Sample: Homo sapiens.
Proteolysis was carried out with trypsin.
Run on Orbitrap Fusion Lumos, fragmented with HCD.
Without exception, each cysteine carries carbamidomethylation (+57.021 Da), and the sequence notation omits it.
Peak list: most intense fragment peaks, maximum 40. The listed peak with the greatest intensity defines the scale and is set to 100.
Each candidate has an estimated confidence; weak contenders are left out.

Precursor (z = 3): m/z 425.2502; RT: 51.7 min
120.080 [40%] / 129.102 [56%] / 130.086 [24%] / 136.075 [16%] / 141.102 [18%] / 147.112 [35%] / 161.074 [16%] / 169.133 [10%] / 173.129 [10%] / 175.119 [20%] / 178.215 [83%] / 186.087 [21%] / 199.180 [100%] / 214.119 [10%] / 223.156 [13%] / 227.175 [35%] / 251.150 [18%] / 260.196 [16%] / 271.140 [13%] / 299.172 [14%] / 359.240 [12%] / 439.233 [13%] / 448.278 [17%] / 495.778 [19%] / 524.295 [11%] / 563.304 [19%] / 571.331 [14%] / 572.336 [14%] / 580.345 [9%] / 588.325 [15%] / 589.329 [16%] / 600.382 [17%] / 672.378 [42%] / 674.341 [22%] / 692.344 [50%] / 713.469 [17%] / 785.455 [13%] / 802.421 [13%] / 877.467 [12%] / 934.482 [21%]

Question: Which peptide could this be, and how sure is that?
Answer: LLLK(gg)EDSTLK (prob. 0.99)

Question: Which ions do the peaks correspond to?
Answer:
147.112 → y1
260.196 → y2
448.278 → y4
563.304 → y5
692.344 → y6
934.482 → y7
227.175 → b2
129.102 → y1-18
130.086 → y1-17
674.341 → y6-18
199.180 → a2

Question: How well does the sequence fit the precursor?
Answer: The expected m/z is 425.2502, making the error -0.1 ppm.